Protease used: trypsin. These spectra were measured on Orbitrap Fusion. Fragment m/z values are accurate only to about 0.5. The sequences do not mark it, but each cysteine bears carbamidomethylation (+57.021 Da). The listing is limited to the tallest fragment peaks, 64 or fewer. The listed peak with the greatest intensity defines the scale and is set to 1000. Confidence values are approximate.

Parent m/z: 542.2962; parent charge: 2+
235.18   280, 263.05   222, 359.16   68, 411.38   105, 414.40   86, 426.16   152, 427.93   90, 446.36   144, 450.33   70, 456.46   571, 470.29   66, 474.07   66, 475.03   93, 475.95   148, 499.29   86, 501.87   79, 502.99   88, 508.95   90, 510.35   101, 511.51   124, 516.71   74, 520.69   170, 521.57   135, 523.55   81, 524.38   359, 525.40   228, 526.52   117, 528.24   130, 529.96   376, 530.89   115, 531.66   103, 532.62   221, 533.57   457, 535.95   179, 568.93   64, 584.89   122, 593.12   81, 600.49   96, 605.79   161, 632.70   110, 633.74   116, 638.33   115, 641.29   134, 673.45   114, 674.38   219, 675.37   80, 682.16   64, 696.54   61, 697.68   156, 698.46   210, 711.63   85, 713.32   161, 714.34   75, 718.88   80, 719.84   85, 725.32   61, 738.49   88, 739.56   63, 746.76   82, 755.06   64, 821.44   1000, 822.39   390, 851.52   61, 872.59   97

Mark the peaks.
359.16 [y3 +LAR], 446.36 [y4 +S], 674.38 [y6 +DL], 821.44 [y7 +F], 411.38 [y7²⁺], 263.05 [b2 +YV], 638.33 [b5 +FDL], 725.32 [b6 +S], 235.18 [a2], 533.57 [precursor-H2O²⁺], 675.37 [y6 M+1], 822.39 [y7 M+1]

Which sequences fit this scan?
YVFDLSLAR - 98%

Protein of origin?
Histidine--tRNA ligase, cytoplasmic (KP509_23G033300, A0A8T2S1R0), residues 293 to 301.

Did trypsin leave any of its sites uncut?
None.

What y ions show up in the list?
y3, y4, y6 and y7.

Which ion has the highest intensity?
The identity of the m/z 821.44 peak is y7: the last 7 residues (FDLSLAR), charge 1+.